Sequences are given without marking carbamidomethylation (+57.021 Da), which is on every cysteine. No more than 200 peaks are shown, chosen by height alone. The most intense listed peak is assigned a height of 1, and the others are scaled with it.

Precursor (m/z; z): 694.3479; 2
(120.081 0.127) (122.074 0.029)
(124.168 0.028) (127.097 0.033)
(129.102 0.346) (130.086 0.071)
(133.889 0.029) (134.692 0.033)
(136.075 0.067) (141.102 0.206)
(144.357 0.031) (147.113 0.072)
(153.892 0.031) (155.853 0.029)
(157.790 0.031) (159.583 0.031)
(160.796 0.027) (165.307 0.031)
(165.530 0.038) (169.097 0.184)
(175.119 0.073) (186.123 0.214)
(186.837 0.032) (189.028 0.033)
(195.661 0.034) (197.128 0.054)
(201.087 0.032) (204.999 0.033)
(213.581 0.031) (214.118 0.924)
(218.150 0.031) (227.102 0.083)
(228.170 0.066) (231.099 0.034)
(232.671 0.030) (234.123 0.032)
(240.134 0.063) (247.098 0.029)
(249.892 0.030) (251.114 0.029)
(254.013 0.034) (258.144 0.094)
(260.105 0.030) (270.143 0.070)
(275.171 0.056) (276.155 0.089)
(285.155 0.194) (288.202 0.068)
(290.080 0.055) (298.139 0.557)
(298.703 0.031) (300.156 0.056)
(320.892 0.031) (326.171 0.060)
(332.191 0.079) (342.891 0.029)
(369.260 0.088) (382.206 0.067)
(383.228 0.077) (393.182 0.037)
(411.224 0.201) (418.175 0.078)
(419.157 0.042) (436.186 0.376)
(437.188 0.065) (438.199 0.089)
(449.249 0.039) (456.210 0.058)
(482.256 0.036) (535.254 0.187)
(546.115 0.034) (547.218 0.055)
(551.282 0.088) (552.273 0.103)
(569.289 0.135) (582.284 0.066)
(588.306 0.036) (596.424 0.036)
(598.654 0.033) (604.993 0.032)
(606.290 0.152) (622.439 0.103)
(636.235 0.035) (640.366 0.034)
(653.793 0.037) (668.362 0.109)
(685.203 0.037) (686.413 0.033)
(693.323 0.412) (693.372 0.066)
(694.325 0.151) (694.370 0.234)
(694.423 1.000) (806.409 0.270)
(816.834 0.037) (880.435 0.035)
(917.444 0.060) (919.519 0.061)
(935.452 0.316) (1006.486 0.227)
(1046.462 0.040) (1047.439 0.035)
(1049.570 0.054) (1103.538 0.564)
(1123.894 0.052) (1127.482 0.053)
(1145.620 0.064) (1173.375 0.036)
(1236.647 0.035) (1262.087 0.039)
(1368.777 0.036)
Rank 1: (+43.01)-GLAPAEISAVCEK (firm)
Mods: carbamylation on the N-terminus; Elemental formula: C58H98N16O21S; Organism: Homo sapiens
What each peak is: 129.102 is y1-H2O, 130.086 is y1-NH3, 141.102 is internal AP-CO, 147.113 is y1, 169.097 is internal AP, 186.123 is a2, 201.087 is internal AE, 214.118 is b2, 240.134 is internal APA, 258.144 is y2-H2O, 260.105 is internal VC, 276.155 is y2, 285.155 is b3, 290.080 is internal CE, 298.139 is internal PAE, 382.206 is b4, 411.224 is internal PAEI, 418.175 is y3-H2O, 419.157 is y3-NH3, 436.186 is y3, 437.188 is y3 13C, 535.254 is y4, 552.273 is y10++, 569.289 is internal PAEISA, 582.284 is b6, 606.290 is y5, 806.409 is y7, 917.444 is y8-H2O, 935.452 is y8, 1006.486 is y9, 1103.538 is y10

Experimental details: The sample was taken from Homo sapiens. Conditions of this sample: clinical group: histologically normal; time: adult; material: CD4+ T cells; extract: basic reversed-phase peptide fractionation; method: basic reversed-phase fractionation, LTQ Orbitrap Elite; fraction: 15. Proteins were subjected to digestion with trypsin. Note that fragmentation was by HCD.